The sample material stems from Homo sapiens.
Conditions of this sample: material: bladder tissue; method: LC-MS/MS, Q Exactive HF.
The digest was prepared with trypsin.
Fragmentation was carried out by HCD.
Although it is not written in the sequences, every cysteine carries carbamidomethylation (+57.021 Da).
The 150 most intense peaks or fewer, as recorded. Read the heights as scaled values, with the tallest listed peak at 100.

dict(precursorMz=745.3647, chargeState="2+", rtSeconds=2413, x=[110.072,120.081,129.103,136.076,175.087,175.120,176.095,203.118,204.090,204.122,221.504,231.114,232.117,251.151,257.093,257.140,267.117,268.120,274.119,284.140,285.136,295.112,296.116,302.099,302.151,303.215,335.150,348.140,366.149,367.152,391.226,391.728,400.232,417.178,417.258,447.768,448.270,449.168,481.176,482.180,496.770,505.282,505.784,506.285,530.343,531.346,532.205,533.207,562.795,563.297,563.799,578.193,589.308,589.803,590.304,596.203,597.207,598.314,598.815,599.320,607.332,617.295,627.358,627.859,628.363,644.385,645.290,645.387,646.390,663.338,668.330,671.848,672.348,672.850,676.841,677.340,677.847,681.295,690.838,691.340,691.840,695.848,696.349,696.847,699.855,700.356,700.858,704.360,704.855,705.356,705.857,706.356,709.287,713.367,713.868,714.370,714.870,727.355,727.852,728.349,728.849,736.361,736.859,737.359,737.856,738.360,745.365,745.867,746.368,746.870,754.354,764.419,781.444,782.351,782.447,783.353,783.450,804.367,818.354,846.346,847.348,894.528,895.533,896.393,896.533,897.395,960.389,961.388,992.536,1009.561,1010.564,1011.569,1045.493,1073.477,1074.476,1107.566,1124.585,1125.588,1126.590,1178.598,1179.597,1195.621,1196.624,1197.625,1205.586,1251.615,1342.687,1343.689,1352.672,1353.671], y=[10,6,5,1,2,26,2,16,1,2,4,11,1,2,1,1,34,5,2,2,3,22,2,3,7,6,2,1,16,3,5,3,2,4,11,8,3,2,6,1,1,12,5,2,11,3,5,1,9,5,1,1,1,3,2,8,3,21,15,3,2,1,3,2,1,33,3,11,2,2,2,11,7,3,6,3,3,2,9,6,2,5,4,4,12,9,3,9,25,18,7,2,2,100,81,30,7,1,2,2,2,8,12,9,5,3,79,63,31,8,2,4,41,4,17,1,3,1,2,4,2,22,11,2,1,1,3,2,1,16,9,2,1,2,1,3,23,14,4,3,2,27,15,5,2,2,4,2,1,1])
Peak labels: 175.120 (y1), 303.215 (y2), 417.258 (y3), 530.343 (y4), 644.385 (y5), 781.444 (y6), 391.226 (y6++), 894.528 (y7), 447.768 (y7++), 1009.561 (y8), 505.282 (y8++), 1124.585 (y9), 562.795 (y9++), 1195.621 (y10), 598.314 (y10++), 1342.687 (y11), 671.848 (y11++), 295.112 (b2), 366.149 (b3), 481.176 (b4), 596.203 (b5), 709.287 (b6), 846.346 (b7), 960.389 (b8), 1073.477 (b9), 400.232 (y3-NH3), 627.358 (y5-NH3), 764.419 (y6-NH3), 992.536 (y8-NH3), 496.770 (y8-NH3++), 1107.566 (y9-NH3), 1178.598 (y10-NH3), 589.308 (y10-H2O++), 589.803 (y10-NH3++), 663.338 (y11-NH3++), 231.114 (b2-CH4SO), 302.151 (b3-CH4SO), 348.140 (b3-H2O), 417.178 (b4-CH4SO), 532.205 (b5-CH4SO), 578.193 (b5-H2O), 645.290 (b6-CH4SO), 782.351 (b7-CH4SO), 896.393 (b8-CH4SO), 1251.615 (b11-CH4SO), 267.117 (a2), 681.295 (a6), 818.354 (a7), 713.367 (prec-CH4SO++), 736.361 (prec-H2O++), 736.859 (prec-NH3++), 745.365 (prec++), 251.151 (internal LH), 302.099 (internal ADD), 449.168 (internal FADD), 110.072 (Imm-H), 120.081 (Imm-F), 232.117 (b2-CH4SO isotope), 268.120 (a2 isotope), 296.116 (b2 isotope), 367.152 (b3 isotope), 391.728 (y6++ isotope), 448.270 (y7++ isotope), 482.180 (b4 isotope), 505.784 (y8++ isotope), 506.285 (y8++ 2nd isotope), 531.346 (y4 isotope), 533.207 (b5-CH4SO isotope), 563.297 (y9++ isotope), 563.799 (y9++ 2nd isotope), 590.304 (y10-NH3++ isotope), 597.207 (b5 isotope), 598.815 (y10++ isotope), 599.320 (y10++ 2nd isotope), 628.363 (y5-NH3 isotope), 645.387 (y5 isotope), 646.390 (y5 2nd isotope), 672.348 (y11++ isotope), 672.850 (y11++ 2nd isotope), 713.868 (prec-CH4SO++ isotope), 714.370 (prec-CH4SO++ 2nd isotope), 714.870 (prec-CH4SO++ 3rd isotope), 737.359 (prec-NH3++ isotope), 737.856 (prec-NH3++ 2nd isotope), 738.360 (prec-NH3++ 3rd isotope), 745.867 (prec++ isotope), 746.368 (prec++ 2nd isotope), 746.870 (prec++ 3rd isotope), 782.447 (y6 isotope), 783.353 (b7-CH4SO isotope), 783.450 (y6 2nd isotope), 847.348 (b7 isotope), 895.533 (y7 isotope), 896.533 (y7 2nd isotope), 897.395 (b8-CH4SO isotope), 961.388 (b8 isotope), 1010.564 (y8 isotope), 1011.569 (y8 2nd isotope), 1074.476 (b9 isotope), 1125.588 (y9 isotope), 1126.590 (y9 2nd isotope), 1179.597 (y10-NH3 isotope), 1196.624 (y10 isotope), 1197.625 (y10 2nd isotope), 1343.689 (y11 isotope)
Peptide call: M[+15.9949]FADDLHNLNKR
Confidence: confident, 99%
Modified residues: oxidation on M1
Molecular formula: C63H100N20O20S
Theoretical neutral mass: 1488.7143 Da
Matched intensity: 85%
Bond coverage: 11 of 11